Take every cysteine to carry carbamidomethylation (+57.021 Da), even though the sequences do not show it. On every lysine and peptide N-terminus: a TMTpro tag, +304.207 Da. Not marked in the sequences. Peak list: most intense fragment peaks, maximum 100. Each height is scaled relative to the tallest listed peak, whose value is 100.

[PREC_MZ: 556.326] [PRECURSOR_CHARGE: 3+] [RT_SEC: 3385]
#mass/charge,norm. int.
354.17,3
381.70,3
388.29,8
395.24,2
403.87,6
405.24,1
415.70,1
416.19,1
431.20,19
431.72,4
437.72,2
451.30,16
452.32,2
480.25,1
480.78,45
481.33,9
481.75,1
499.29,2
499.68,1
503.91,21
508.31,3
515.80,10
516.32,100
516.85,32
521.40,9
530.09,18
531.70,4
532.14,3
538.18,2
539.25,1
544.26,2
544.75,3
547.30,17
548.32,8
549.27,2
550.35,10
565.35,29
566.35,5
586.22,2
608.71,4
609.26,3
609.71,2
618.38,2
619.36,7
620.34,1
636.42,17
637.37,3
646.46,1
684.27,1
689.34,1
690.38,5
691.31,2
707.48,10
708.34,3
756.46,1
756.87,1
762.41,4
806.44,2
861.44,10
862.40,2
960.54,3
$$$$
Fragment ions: y4++ (354.17), b5++ (381.70), y5++ (403.87), b6++ (431.20), y1+ (451.30), y1+ M+1 (452.32), b7++ (480.78), b8++ (516.32), y2-H2O+ (547.30), p-H2O+++ (550.35), y2+ (565.35), y2+ M+1 (566.35), y3-NH3+ (619.36), y3-NH3+ M+1 (620.34), y3+ (636.42), y3+ M+1 (637.37), y4-NH3+ (690.38), y4+ (707.48), y4+ M+1 (708.34), b5+ (762.41), b6+ (861.44), b6+ M+1 (862.40), b7+ (960.54)
Possible identities:
  EAADAVVAANK: high, 99%
Calculated monoisotopic mass: 1665.9547 Da | Intensity explained: 65% | Bond coverage: 6 of 10 | Protein match: Secreted protein (KY5_4572c, A0A291QCS6) | Species: Streptomyces formicae | Residues the ladder does not order: E1-A5

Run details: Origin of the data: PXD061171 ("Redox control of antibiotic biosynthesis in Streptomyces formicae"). The sample was obtained from Streptomyces formicae. The sample: material: whole-cell biomass; medium: SFM agar; time: 5 days growth. Protease: trypsin. The instrument in this experiment was Orbitrap Eclipse; ions were fragmented by CID. MS2 resolution: low (0.5 m/z tolerance).